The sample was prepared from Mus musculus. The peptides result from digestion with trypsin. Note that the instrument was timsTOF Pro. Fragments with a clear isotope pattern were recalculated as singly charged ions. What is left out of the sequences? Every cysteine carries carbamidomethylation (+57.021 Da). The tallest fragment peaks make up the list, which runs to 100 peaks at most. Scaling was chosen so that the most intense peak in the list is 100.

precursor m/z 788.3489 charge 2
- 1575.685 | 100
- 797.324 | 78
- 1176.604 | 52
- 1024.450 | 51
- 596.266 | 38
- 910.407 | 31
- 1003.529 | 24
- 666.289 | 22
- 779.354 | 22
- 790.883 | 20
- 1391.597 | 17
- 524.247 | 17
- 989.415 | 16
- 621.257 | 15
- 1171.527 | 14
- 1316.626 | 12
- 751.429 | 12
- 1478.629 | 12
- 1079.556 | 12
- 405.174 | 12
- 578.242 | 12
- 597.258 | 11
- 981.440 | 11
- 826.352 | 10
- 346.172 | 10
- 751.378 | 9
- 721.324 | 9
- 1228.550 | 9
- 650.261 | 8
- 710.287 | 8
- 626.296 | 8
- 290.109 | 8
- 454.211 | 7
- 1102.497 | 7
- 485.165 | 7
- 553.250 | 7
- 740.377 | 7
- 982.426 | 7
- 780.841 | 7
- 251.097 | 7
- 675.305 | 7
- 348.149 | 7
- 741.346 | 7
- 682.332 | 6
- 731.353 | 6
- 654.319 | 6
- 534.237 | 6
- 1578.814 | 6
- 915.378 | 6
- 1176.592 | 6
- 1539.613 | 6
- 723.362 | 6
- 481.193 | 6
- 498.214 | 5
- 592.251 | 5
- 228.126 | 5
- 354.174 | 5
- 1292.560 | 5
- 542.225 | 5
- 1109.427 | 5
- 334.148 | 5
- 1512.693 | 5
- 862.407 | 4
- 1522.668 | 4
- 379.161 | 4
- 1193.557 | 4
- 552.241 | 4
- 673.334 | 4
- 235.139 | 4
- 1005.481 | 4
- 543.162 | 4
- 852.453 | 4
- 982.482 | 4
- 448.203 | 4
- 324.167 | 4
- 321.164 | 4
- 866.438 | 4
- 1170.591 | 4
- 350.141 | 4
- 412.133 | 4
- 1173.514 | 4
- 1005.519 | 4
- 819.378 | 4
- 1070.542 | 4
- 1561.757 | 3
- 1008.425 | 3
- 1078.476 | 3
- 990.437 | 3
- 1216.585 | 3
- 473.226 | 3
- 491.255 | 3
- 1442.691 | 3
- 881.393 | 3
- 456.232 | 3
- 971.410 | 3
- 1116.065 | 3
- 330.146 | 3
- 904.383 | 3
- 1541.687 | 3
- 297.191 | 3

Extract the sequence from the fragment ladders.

The precursor's neutral mass is 1574.683 Da, given m/z 788.3489 and charge 2+.

y ions in order from the C-terminus, measured from water plus a proton (19.018):
y(n) 498.214: +479.196 = a gap (residues unknown)
y(n) 710.287: +212.073 = a gap that could be D + P
y(n) 797.324: +87.037 = S
y(n) 910.407: +113.083 = L/I
y(n) 1024.450: +114.043 = N
y(n) 1171.527: +147.077 = F
y(n) 1228.550: +57.023 = G
y(n) 1391.597: +163.047 = Y
y(n) 1478.629: +87.032 = S
Difference between MH+ and the last y ion: 97.06 = P

Reading from the N-terminal end, the b series starts at a proton (1.007):
b(n) 348.149: +347.142 = a gap (residues unknown)
b(n) 405.174: +57.025 = G
b(n) 552.241: +147.067 = F
b(n) 666.289: +114.048 = N
b(n) 981.440: +315.151 = a gap (residues unknown)
b(n) 1078.476: +97.036 = P
The whole peptide (MH+ - H2O) lies 479.20 above the last b ion, matching a gap (residues unknown)

Given the precursor mass, the b ion at 981.440 and the y ion at 710.287 break bonds that are 115.03 apart: D

These singly charged ions give only part of the sequence: PSYGFNLSDP<479.196>. Any L could be I.

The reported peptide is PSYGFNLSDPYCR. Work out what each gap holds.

YC[+57.0215]R weighs 479.195, for the gap of 479.196.
Its calculated mass is 1574.682 Da, and the precursor gives 1574.683.

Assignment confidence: confident
Matched peaks: y3 at 498.214 | y5 at 710.287 | y6 at 797.324 | y7 at 910.407 | y8 at 1024.450 | y9 at 1171.527 | y10 at 1228.550 | y11 at 1391.597 | y12 at 1478.629 | b3 at 348.149 | b4 at 405.174 | b5 at 552.241 | b6 at 666.289 | b9 at 981.440 | b10 at 1078.476 | y3-NH3 at 481.193 | y4-NH3 at 578.242 | b3-H2O at 330.146 | b5-H2O at 534.237 | a5 at 524.247 | prec-H2O 2+ at 779.354 | prec at 1575.685